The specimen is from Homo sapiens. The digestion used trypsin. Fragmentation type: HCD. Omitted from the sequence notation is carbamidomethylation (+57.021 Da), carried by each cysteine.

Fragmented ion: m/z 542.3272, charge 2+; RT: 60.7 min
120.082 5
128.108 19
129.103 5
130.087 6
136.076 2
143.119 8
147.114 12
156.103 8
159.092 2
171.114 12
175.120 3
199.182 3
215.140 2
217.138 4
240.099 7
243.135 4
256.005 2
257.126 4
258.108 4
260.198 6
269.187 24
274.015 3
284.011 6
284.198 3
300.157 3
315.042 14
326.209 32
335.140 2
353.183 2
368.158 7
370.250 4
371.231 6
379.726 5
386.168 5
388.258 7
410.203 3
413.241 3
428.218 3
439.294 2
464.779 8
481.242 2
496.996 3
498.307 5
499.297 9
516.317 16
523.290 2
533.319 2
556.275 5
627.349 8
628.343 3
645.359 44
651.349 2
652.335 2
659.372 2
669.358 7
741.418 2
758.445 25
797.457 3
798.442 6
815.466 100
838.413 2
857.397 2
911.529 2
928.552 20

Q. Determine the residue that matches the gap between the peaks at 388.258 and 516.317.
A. The spacing comes out at 128.059. That corresponds to glutamine (Q), residue mass 128.059.

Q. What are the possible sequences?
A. [+42.0106]-ILGLEQQLK
Chance of being right: 99%

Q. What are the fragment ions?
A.
815.466  y7
645.359  y5
326.209  b3
758.445  y6
269.187  b2
928.552  y8
128.108  a1
516.317  y4
171.114  internal LG
147.114  y1
156.103  b1
464.779  y8^2
143.119  internal LG-28
627.349  y5-18
240.099  internal EQ-18
388.258  y3
368.158  internal EQQ-18
130.087  y1-17
260.198  y2
798.442  y7-17
371.231  y3-17
129.103  y1-18
498.307  y4-18
386.168  internal EQQ
379.726  y6^2
370.250  y3-18
258.108  internal EQ
243.135  internal LE
257.126  internal QQ
413.241  internal LGLE
284.198  internal LGL
300.157  internal GLE
428.218  internal GLEQ
797.457  y7-18
533.319  parent-18^2
215.140  internal LE-28
439.294  b4
741.418  y6-17
911.529  y8-17

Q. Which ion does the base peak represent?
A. m/z 815.466 is identified as y7, representing the last 7 residues (GLEQQLK), charge 1+.